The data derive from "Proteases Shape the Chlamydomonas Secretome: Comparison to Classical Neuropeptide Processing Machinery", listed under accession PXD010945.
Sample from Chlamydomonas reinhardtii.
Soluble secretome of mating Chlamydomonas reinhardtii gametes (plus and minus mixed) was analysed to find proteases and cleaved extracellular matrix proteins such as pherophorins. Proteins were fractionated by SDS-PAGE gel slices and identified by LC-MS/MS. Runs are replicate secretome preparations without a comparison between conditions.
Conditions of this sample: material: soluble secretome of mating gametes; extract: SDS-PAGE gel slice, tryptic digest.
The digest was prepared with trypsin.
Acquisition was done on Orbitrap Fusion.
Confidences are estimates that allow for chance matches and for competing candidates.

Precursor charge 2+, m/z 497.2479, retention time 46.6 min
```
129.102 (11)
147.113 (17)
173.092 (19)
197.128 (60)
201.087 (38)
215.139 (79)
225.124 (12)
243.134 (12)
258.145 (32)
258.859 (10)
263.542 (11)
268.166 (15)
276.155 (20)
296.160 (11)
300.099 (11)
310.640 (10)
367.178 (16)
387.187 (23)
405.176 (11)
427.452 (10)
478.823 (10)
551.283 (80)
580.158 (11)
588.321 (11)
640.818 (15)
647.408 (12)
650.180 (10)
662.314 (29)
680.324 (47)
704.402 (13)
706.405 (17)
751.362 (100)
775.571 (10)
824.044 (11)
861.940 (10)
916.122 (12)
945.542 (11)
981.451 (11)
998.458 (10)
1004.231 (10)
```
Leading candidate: ELAEFQEK
Probability: 0.99
Mods: none; Elemental formula: C44H68N10O16; Calculated monoisotopic mass: 992.4815 Da; Precursor mass error: -0.2 ppm; Bonds covered: 5 of 7; Protein match: Prefoldin subunit 2 (CHLRE_07g342250v5, A0A2K3DKL0); Residues: 99-106; Order not shown by the fragments: E1-L2, F5-Q6
Fragment assignments: 129.10 y1-H2O+, 147.11 y1+, 173.09 internal AE-CO, 201.09 internal AE, 215.14 a2+, 225.12 b2-H2O+, 243.13 b2+, 258.15 y2-H2O+, 276.16 y2+, 296.16 b3-H2O+, 367.18 y6-H2O++, 387.19 y3-NH3+, 405.18 internal EFQ, 551.28 y4+, 662.31 y5-H2O+, 680.32 y5+, 751.36 y6+